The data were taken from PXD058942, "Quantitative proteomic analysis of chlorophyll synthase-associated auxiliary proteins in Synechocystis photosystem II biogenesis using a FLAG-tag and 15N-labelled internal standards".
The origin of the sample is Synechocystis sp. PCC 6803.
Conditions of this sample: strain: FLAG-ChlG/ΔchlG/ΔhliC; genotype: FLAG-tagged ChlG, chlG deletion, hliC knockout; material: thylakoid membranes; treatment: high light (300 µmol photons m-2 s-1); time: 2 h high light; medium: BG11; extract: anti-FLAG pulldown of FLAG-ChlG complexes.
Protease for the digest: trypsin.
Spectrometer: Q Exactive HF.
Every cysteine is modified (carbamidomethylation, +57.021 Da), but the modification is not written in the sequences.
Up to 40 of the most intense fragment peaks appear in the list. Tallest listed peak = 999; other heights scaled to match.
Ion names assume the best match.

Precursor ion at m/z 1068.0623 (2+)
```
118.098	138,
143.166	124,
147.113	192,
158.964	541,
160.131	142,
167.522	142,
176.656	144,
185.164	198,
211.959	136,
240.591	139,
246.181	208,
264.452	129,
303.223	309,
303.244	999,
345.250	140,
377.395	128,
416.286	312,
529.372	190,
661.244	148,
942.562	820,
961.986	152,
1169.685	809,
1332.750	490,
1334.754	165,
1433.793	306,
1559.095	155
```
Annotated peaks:
m/z 942.562: y9
m/z 1169.685: y12
m/z 1332.750: y13
m/z 416.286: y4
m/z 1433.793: y14
m/z 246.181: y2
m/z 185.164: a2
m/z 147.113: y1
m/z 529.372: y5
m/z 961.986: y19++
m/z 345.250: y3
Best candidate: VLGTGNCTYGGIGDQIIAVVK
Estimated confidence: 99%
Modified residues: only the fixed ones
Error: +0.4 ppm
Intensity explained: 52%
Bonds covered: 10 of 20
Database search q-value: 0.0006
Protein match: Large ribosomal subunit protein uL14 (rplN, P73310)
Protein positions: 24-44
Organism: Synechocystis sp.
Observed mass: 2134.110 Da
Residues whose order the peaks leave open: V1-L2, G3-C7, G10-I12, G13-I16